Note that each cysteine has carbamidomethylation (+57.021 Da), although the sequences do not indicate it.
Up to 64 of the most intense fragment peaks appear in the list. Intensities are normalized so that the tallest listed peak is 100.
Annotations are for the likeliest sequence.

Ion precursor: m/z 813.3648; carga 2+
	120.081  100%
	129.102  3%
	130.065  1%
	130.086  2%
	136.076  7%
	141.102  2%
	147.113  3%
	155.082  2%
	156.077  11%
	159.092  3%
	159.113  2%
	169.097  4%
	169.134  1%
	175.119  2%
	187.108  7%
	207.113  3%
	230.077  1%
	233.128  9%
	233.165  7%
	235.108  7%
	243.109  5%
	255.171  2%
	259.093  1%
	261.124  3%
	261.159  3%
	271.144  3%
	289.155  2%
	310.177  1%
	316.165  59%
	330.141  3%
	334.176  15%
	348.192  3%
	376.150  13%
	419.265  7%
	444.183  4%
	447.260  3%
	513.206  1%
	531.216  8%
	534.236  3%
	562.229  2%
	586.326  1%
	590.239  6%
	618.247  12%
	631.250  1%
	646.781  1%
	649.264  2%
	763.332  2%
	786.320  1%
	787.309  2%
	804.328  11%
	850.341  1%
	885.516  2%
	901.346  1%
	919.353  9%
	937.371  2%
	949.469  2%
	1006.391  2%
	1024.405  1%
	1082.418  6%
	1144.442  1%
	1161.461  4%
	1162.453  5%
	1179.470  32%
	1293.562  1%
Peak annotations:
Imm-F 120.081
Imm-Y 136.076
y1+ 156.077
Imm-W 159.092
a2+ 159.113
b2-H2O+ 169.097
b2+ 187.108
internal-SF-CO 207.113
internal-PY-CO 233.128
internal-FL-CO 233.165
internal-SF 235.108
y2+ 243.109
internal-PY 261.124
internal-FL 261.159
b3-H2O+ 316.165
y3+ 330.141
b3+ 334.176
internal-SFL 348.192
internal-PYD 376.150
a4+ 419.265
y4+ 444.183
b4+ 447.260
y5-H2O+ 513.206
y5+ 531.216
internal-PYDW 562.229
y10++ 590.239
y6+ 618.247
y11++ 646.781
internal-PYDWS 649.264
y7-H2O+ 786.320
y7+ 804.328
y8-H2O+ 901.346
y8+ 919.353
y9+ 1082.418
y10-H2O+ 1161.461
y10-NH3+ 1162.453
y10+ 1179.470
Leading candidate: VSFLPYDWSSNSSH [99%]
Molecular formula: C74H100N18O24 | Explained intensity: 89% | Bonds covered: 12 of 13 | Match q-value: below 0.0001 | Protein: DEP domain-containing protein (zgc:152951, A0A8C4DD34) | Residues: 480-493 | Protein's organism: Dicentrarchus labrax | Stretches of unproven order: V1-S2

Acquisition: Source organism: Dicentrarchus labrax. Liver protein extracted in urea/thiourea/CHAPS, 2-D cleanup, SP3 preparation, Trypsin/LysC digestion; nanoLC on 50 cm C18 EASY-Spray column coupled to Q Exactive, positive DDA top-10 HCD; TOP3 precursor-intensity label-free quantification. Sample details: material: liver; time: 85 days of feeding. The proteins had been digested by trypsin. Spectra were acquired on Q Exactive.